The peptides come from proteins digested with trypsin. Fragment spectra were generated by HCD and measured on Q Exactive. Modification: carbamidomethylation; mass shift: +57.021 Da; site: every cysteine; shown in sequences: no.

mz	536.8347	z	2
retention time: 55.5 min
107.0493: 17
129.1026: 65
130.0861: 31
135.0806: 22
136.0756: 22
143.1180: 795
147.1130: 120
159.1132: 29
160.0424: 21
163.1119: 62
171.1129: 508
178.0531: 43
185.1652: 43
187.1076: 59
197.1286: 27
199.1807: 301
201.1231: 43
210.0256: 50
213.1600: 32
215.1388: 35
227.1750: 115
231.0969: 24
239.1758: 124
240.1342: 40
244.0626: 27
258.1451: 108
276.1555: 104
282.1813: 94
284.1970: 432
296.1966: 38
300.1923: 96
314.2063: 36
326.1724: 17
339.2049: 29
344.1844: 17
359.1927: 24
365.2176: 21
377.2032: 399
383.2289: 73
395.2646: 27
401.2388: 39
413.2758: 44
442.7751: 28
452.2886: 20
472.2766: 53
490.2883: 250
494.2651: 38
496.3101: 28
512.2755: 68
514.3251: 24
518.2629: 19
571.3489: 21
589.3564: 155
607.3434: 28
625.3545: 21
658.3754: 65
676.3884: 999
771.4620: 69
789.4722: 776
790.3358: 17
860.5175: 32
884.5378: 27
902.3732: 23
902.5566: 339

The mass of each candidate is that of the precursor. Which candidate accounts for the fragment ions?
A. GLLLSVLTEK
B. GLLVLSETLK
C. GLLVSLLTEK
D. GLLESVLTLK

Candidate A, GLLLSVLTEK. Count the b and y ions that match: 10 for A, 6 for B, 8 for C and 5 for D.

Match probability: 99%
Ion assignments:
129.10 → y1-H2O
130.09 → y1-NH3
143.12 → a2
147.11 → y1
159.11 → internal SV-CO
171.11 → b2
185.17 → internal VL-CO
187.11 → internal SV
197.13 → internal LT-H2O
199.18 → internal LL-CO
201.12 → internal LS
213.16 → internal VL
215.14 → internal LT
227.18 → internal LL
231.10 → internal TE
258.15 → y2-H2O
276.16 → y2
282.18 → internal LSV-H2O
284.20 → b3
296.20 → internal LLS-H2O
300.19 → internal LSV
314.21 → internal LLS
326.17 → internal LTE-H2O
344.18 → internal LTE
359.19 → y3-H2O
377.20 → y3
401.24 → internal SVLT
413.28 → internal LLSV
442.78 → y8-H2O^2
472.28 → y4-H2O
490.29 → y4
571.35 → y5-H2O
589.36 → y5
658.38 → y6-H2O
676.39 → y6
771.46 → y7-H2O
789.47 → y7
884.54 → y8-H2O
902.56 → y8